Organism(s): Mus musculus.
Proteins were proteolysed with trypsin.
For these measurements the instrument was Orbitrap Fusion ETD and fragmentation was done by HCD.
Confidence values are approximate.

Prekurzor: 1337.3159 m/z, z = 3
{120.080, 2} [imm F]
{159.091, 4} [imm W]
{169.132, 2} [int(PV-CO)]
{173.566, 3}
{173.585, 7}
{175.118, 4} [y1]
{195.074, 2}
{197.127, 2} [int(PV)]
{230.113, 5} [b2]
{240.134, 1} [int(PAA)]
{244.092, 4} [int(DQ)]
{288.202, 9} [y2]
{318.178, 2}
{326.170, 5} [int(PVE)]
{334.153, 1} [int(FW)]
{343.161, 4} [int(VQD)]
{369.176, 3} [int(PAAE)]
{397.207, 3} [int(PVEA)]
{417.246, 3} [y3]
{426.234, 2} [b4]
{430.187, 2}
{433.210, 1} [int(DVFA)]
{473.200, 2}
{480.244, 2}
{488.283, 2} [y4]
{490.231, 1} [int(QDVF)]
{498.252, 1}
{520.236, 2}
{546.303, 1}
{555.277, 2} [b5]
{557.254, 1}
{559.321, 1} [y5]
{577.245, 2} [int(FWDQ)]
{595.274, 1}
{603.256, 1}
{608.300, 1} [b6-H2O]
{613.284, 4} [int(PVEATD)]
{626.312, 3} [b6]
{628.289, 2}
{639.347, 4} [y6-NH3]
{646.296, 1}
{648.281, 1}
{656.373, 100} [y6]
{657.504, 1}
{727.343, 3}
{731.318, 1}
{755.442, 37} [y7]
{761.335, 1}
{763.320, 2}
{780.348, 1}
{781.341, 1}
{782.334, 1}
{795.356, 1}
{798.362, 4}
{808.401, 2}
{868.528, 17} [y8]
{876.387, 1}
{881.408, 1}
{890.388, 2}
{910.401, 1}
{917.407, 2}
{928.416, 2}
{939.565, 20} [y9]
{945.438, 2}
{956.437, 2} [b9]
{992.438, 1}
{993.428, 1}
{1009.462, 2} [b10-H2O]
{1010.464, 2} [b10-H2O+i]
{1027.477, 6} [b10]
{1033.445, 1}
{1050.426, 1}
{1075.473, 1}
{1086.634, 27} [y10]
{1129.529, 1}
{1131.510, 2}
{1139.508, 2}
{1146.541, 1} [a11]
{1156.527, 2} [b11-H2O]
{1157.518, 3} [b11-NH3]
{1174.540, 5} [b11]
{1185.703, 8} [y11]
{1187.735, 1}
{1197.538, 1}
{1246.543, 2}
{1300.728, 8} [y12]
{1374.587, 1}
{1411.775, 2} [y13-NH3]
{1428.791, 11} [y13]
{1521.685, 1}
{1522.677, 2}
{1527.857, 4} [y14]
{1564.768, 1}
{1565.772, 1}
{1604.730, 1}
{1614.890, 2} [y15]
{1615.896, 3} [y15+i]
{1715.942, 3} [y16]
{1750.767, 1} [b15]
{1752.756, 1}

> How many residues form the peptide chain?
36 residues in total.

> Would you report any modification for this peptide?
No, none.

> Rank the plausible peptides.
TQPVEATDNAFWDQFWADTATSVQDVFALVPAAEIR (confidence 99%)

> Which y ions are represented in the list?
y1, y2, y3, y4, y5, y6, y7, y8, y9, y10, y11, y12, y13, y14, y15 and y16.

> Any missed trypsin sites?
The peptide contains none.